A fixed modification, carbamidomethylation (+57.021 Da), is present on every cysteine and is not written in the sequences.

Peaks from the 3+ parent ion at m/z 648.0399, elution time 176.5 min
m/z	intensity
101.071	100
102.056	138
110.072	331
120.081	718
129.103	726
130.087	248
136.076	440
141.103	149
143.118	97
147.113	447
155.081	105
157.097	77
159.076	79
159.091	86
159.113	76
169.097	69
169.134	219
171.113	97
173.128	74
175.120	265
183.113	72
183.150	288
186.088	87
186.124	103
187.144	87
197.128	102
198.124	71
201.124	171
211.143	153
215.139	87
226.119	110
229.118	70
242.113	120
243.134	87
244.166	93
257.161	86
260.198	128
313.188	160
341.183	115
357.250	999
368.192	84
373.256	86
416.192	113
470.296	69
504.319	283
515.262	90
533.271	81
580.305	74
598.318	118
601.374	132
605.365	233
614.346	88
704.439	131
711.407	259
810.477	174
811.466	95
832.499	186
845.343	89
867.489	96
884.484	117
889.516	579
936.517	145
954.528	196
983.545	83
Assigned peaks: 357.250 -> y(3)+, 129.103 -> y(1)-H2O+, 120.081 -> imm F, 889.516 -> y(9)+, 147.113 -> y(1)+, 183.150 -> int(PL-CO), 504.319 -> y(4)+, 711.407 -> b(7)+, 130.087 -> y(1)-NH3+, 605.365 -> y(5)+, 169.134 -> int(PV-CO), 954.528 -> b(10)+, 832.499 -> y(8)+, 810.477 -> b(8)+, 201.124 -> int(VT), 313.188 -> a(4)+, 211.143 -> int(PL), 936.517 -> b(10)-H2O+, 102.056 -> imm E, 704.439 -> y(6)+, 260.198 -> y(2)+, 242.113 -> b(3)+, 598.318 -> b(6)+, 341.183 -> b(4)+, 155.081 -> int(GP), 197.128 -> int(PV), 171.113 -> int(AV), 143.118 -> int(AV-CO), 867.489 -> b(9)+, 243.134 -> int(EL), 186.088 -> int(GGA), 215.139 -> int(EL-CO), 157.097 -> int(VG), 173.128 -> int(VT-CO), 580.305 -> b(6)-H2O+, 183.113 -> int(VT-H2O), 470.296 -> int(VKEL)
Call: SGPVKELVGSVGGAVTFPLK
Confidence: 99%
Chemical formula: C89H148N22O26; Explained intensity: 71%; Organism: Homo sapiens; Measured neutral mass: 1941.098 Da

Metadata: The sample was prepared from Homo sapiens. Fragmentation: HCD.